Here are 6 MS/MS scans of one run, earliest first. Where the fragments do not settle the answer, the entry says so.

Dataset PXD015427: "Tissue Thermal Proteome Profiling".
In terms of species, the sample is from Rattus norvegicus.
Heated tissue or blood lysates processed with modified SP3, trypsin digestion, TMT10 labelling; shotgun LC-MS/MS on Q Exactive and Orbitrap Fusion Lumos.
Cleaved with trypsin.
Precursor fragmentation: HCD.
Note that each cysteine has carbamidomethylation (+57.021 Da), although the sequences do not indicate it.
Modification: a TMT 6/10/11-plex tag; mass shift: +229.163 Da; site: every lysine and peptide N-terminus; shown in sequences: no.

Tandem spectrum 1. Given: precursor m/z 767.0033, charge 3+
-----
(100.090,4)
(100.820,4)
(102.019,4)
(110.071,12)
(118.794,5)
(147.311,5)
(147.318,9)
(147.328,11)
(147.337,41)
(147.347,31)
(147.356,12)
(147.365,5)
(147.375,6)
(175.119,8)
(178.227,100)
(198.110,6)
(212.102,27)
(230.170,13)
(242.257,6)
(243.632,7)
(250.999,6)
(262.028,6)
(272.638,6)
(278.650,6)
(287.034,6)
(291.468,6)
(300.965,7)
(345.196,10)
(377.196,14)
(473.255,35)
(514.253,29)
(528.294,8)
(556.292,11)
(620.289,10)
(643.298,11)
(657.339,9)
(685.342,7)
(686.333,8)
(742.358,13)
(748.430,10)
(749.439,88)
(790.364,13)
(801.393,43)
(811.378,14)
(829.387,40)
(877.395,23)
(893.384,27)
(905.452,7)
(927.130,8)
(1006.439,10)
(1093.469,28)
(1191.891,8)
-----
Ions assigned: immonium H at 110.071 | y1 at 175.119 | whole tag at 230.170 | b1 at 345.196 | y3 at 377.196 | b2 at 473.255 | y4 at 514.253 | b3-CH4SO at 556.292 | b3 at 620.289 | y5 at 643.298 | b5-CH4SO at 742.358 | y6 at 790.364 | b6-CH4SO at 829.387 | y7 at 877.395 | b6 at 893.384 | y8 at 1006.439 | y9 at 1093.469
Proposed peptide: DQM[+15.9949]EGSPNTSESFEHMAR with an M+1 precursor
Probability correct: 0.98
Modified residues: oxidation on M3
Theoretical neutral mass: 2296.9892 Da
Measured neutral mass: 2297.988 Da (M+1 peak)

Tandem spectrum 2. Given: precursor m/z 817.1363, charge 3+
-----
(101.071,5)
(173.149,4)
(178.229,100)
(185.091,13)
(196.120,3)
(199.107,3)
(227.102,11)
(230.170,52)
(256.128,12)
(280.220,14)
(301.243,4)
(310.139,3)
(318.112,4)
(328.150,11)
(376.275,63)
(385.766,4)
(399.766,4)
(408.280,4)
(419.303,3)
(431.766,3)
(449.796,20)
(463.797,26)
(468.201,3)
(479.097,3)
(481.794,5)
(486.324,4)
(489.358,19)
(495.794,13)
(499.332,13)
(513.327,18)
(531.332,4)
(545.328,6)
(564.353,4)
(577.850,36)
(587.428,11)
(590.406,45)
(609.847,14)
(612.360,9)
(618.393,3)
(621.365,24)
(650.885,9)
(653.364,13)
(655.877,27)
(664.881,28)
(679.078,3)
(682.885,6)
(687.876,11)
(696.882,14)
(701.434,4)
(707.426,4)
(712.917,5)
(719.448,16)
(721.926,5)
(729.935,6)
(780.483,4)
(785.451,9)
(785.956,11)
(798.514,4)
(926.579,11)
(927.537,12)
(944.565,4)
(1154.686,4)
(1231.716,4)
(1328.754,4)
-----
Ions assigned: immonium Q at 101.071 | whole tag at 230.170 | int. PET-H2O at 310.139 | int. PET at 328.150 | y1 at 376.275 | b3^2+ at 431.766 | y2 at 489.358 | b4^2+ at 495.794 | b5^2+ at 545.328 | b1 at 587.428 | y3 at 590.406 | b6^2+ at 609.847 | b7^2+ at 653.364 | b8-H2O^2+ at 687.876 | b8^2+ at 696.882 | y4-H2O at 701.434 | y4 at 719.448 | b4-CH4SO at 926.579 | y6-NH3 at 927.537 | y6 at 944.565 | b6-CH4SO at 1154.686 | y9 at 1231.716 | b8-CH4SO at 1328.754
Proposed peptide: KM[+15.9949]QQVESSLQPETLK
Probability correct: 0.99
Modified residues: oxidation on M2
Theoretical neutral mass: 2448.3866 Da
Measured neutral mass: 2448.387 Da
Specificity: one end was not made by the enzyme

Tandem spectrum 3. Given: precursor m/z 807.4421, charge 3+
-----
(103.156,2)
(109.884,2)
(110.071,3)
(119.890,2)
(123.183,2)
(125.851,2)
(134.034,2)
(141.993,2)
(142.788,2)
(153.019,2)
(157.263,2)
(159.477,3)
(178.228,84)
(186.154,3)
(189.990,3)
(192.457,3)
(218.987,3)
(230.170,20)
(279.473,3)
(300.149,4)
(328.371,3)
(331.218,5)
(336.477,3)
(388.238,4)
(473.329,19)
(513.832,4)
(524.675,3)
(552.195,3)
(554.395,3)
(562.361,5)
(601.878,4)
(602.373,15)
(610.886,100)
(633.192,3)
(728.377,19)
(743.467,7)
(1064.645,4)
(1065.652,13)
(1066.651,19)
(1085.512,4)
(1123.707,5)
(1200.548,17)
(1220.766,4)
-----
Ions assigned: whole tag at 230.170 | b1 at 331.218 | b2 at 388.238 | y2 at 473.329 | y7^2+ at 513.832 | y8^2+ at 562.361 | y9-NH3^2+ at 602.373 | y9^2+ at 610.886 | b5 at 728.377 | b8 at 1085.512 | y8 at 1123.707 | b9 at 1200.548 | y9 at 1220.766
Proposed peptide: TGPQN[+0.9840]GWNDPPALNRVPK
Probability correct: 0.90
Modified residues: deamidation on N5
Theoretical neutral mass: 2419.3014 Da
Measured neutral mass: 2419.304 Da

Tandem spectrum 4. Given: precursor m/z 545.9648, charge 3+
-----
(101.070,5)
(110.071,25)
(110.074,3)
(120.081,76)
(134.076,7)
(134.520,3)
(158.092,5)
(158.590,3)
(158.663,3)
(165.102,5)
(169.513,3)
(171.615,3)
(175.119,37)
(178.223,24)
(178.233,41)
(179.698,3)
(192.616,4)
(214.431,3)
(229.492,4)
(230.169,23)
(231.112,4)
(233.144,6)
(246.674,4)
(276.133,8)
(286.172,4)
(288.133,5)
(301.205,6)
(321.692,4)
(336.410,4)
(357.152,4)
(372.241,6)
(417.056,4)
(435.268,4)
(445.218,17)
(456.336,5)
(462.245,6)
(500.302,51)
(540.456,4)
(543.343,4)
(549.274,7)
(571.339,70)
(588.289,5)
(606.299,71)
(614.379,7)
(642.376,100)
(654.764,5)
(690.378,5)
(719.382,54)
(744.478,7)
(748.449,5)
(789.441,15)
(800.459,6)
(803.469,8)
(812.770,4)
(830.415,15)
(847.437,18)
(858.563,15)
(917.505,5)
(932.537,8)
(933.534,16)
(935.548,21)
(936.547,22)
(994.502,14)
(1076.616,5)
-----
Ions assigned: immonium Q at 101.070 | immonium F at 120.081 | y1-NH3 at 158.092 | y1 at 175.119 | whole tag at 230.169 | int. FQ at 276.133 | int. PW[+3.9949] at 288.133 | b1 at 301.205 | b2 at 372.241 | y3-NH3 at 445.218 | y3 at 462.245 | b3 at 500.302 | a4 at 543.343 | y4 at 549.274 | b4 at 571.339 | y5-H2O at 588.289 | y5 at 606.299 | a5 at 614.379 | b5 at 642.376 | y6 at 719.382 | b6 at 789.441 | y7-NH3 at 830.415 | y7 at 847.437 | b7 at 917.505 | y8 at 994.502
Proposed peptide: AAQAAFQLGSPW[+3.9949]R
Probability correct: 0.90
Modified residues: oxidation to kynurenine on W12
Theoretical neutral mass: 1634.8732 Da
Measured neutral mass: 1634.873 Da

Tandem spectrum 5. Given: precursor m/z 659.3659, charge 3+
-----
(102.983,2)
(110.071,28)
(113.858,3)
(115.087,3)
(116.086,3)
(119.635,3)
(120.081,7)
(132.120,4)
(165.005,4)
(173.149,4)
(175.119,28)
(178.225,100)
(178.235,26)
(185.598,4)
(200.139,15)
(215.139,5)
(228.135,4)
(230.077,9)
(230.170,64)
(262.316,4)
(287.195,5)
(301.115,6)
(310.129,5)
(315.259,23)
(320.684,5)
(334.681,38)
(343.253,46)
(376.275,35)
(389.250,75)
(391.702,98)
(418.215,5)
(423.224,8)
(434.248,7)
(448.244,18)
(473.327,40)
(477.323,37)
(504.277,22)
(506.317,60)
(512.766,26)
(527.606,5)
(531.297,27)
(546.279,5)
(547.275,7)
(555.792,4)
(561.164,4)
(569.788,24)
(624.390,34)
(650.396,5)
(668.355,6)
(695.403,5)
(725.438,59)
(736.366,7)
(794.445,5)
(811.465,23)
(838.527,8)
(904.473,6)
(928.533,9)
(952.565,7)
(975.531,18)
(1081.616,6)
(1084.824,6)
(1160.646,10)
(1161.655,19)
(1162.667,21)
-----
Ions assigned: no assignments
Proposed peptide: no confident match
Measured neutral mass: 1975.076 Da

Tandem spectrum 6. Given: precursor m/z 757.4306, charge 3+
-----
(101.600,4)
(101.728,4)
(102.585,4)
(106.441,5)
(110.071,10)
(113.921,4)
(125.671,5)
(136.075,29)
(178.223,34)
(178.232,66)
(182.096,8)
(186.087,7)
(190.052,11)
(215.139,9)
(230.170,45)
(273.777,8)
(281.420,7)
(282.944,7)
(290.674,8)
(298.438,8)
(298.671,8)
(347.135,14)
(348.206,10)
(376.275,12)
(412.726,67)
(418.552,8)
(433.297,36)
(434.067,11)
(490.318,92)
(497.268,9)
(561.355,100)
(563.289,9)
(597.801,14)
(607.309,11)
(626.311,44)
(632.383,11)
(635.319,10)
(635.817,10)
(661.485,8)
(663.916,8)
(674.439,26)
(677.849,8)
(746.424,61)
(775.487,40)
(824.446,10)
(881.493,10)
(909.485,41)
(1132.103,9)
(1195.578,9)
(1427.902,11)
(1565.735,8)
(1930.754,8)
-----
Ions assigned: immonium H at 110.071 | int. AGG at 186.087 | int. IT at 215.139 | whole tag at 230.170 | b3^2+ at 298.671 | b4^2+ at 348.206 | y1 at 376.275 | b5^2+ at 412.726 | y2 at 433.297 | y3 at 490.318 | b2 at 497.268 | y4 at 561.355 | b8^2+ at 563.289 | b9-H2O^2+ at 597.801 | b10-H2O^2+ at 626.311 | b10^2+ at 635.319 | b10^2+ isotope at 635.817 | y5 at 674.439 | y6 at 775.487 | b5 at 824.446 | b9-NH3 at 1195.578
Proposed peptide: NH[+15.9949]VVEVSDSGLITIAGGK
Probability correct: 0.75
Measured neutral mass: 2269.270 Da